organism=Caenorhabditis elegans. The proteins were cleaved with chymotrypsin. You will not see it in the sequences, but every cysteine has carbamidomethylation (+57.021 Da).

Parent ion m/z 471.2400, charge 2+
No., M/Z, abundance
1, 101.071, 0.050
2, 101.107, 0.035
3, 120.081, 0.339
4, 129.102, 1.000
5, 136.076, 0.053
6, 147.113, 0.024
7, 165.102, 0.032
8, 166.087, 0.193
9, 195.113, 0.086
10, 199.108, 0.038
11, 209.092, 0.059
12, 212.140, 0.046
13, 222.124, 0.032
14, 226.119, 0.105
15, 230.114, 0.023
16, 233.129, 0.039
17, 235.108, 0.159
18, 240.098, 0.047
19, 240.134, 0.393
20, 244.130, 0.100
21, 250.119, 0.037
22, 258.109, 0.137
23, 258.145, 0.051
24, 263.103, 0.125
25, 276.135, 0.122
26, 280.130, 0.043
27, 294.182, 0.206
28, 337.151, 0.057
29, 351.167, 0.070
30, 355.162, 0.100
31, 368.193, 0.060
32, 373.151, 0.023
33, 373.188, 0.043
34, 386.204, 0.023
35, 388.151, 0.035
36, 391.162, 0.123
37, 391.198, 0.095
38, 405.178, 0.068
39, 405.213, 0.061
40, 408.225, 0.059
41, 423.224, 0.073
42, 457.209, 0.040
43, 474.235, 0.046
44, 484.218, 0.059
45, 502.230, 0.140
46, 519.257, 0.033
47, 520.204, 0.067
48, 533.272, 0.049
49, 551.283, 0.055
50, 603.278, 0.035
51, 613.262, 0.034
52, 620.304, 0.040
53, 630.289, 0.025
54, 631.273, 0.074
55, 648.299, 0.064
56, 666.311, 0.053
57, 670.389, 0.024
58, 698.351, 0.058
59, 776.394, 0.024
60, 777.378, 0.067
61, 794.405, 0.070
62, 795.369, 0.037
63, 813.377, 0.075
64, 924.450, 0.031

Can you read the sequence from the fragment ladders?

The precursor has m/z 471.2400 and charge 2+, which gives a neutral mass of 940.465 Da.

Beginning at water plus a proton (19.018), read the y ions from the C-terminus:
y1 166.087: +147.069 = F
y2 294.182: +128.095 = K
y3 423.224: +129.042 = E
y4 551.283: +128.059 = Q
y5 698.351: +147.068 = F
y6 813.377: +115.026 = D
Step from the last y ion to MH+: 128.10 = K

With a proton (1.007) as the starting point, the b ladder from the N-terminus reads:
b2 244.130: +243.123 = a gap that could be D + K, or R + S
b3 391.198: +147.068 = F
b4 519.257: +128.059 = Q
b5 648.299: +129.042 = E
b6 776.394: +128.095 = K
Gap from the last b ion to MH+ - H2O: 147.07 = F

KDFQEKF, calculated mass 940.465 Da, is the peptide that was matched.

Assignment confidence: 0.99
What each peak is: imm(Q) (101.071); a1 (101.107); imm(F) (120.081); y1 (166.087); b2-H2O (226.119); b2 (244.130); y2 (294.182); int QEK-H2O (368.193); b3-H2O (373.188); int QEK (386.204); int DFQ (391.162); b3 (391.198); int FQE (405.178); y3-H2O (405.213); y3 (423.224); b4-NH3 (502.230); b4 (519.257); int DFQE (520.204); y4-H2O (533.272); y4 (551.283); a5 (620.304); b5-H2O (630.289); b5-NH3 (631.273); b5 (648.299); y5 (698.351); b6 (776.394); y6-H2O (795.369); y6 (813.377)